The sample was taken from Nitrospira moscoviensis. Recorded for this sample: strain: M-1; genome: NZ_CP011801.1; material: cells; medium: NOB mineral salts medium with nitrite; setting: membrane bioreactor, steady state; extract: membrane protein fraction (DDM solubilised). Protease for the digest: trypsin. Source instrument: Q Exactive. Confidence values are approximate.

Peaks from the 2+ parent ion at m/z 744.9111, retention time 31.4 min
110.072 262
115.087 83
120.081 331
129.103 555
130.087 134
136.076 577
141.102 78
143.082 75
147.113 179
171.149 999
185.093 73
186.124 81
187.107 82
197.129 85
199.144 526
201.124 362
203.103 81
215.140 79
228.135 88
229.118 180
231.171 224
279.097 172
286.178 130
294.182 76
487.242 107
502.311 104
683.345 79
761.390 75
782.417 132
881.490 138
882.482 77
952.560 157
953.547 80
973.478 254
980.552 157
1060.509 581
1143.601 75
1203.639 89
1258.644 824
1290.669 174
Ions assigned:
ion	m/z
y2	231.17
y10	1203.64
y11	1290.67
b2	199.14
b3	286.18
b8	881.49
b9	980.55
b11	1258.64
a2	171.15
a9	952.56
internal-SP	185.09
internal-VS	187.11
internal-DI-CO	201.12
internal-LN	228.14
internal-DI	229.12
internal-YD	279.10
Y immonium	136.08
Likeliest peptide: VVSPDRLNVYDIV
Assignment confidence: 99%
Calculated mass: 1487.7984 Da
Precursor mass error: +6.2 ppm
Bonds covered: 5 of 12
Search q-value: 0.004
Protein's organism: Nitrospira moscoviensis
Cleavage: one end was not made by the enzyme
Order taken from the database: P4-N8, Y10-D11, I12-V13